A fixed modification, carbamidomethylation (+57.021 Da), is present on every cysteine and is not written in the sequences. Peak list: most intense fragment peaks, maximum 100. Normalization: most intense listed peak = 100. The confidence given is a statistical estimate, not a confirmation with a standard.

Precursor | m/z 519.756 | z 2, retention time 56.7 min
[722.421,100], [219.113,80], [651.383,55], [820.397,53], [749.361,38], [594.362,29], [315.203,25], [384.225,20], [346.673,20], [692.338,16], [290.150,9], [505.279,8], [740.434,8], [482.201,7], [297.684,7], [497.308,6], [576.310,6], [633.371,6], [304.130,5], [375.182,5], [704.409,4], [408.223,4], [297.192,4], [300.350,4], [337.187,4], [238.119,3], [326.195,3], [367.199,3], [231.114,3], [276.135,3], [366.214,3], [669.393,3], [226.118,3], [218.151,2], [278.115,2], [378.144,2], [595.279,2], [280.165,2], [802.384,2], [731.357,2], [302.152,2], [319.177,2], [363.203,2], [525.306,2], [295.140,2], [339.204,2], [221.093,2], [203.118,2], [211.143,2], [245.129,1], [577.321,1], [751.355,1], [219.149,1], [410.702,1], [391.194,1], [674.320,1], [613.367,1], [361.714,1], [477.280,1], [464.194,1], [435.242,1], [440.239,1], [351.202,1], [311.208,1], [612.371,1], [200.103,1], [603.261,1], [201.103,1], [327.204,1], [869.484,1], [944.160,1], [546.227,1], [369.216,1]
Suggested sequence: AFAGPLS[+79.9663]PAK, probability 99%
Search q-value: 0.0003
Source protein: Ankyrin repeat and LEM domain-containing protein 2 (ANKLE2, Q86XL3)
Location: 522-531
Precursor neutral mass: 1037.497 Da
Annotation:
m/z 201.103: b(2)-H2O
m/z 211.143: int PL
m/z 218.151: y(2)
m/z 219.113: b(2)
m/z 226.118: int AGP
m/z 276.135: int FAG
m/z 290.150: b(3)
m/z 297.192: y(3)-H2O
m/z 297.684: y(6)-H3PO4^2
m/z 315.203: y(3)
m/z 326.195: y(7)-H3PO4^2
m/z 339.204: int AGPL
m/z 346.673: y(6)^2
m/z 361.714: y(8)-H3PO4^2
m/z 375.182: y(7)^2
m/z 378.144: int PLS[+79.9663]
m/z 384.225: y(4)-H3PO4
m/z 410.702: y(8)^2
m/z 464.194: y(4)-H2O
m/z 482.201: y(4)
m/z 497.308: y(5)-H3PO4
m/z 594.362: y(6)-H3PO4
m/z 595.279: y(5)
m/z 651.383: y(7)-H3PO4
m/z 692.338: y(6)
m/z 722.421: y(8)-H3PO4
m/z 731.357: y(7)-H2O
m/z 749.361: y(7)
m/z 802.384: y(8)-H2O
m/z 820.397: y(8)
m/z 869.484: y(9)-H3PO4

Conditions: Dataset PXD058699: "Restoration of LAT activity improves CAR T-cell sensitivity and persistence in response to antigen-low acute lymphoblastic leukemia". Species of origin: Homo sapiens. Recorded for this sample: strain: Jurkat (CD22BBz CAR clone) co-incubated with NALM6; material: cells; time: 15 min co-incubation; extract: phosphopeptides (TiO2 and Fe-NTA enrichment); fraction: high pH fraction 6. Proteolysis was carried out with trypsin. Setup: Q Exactive HF-X, HCD.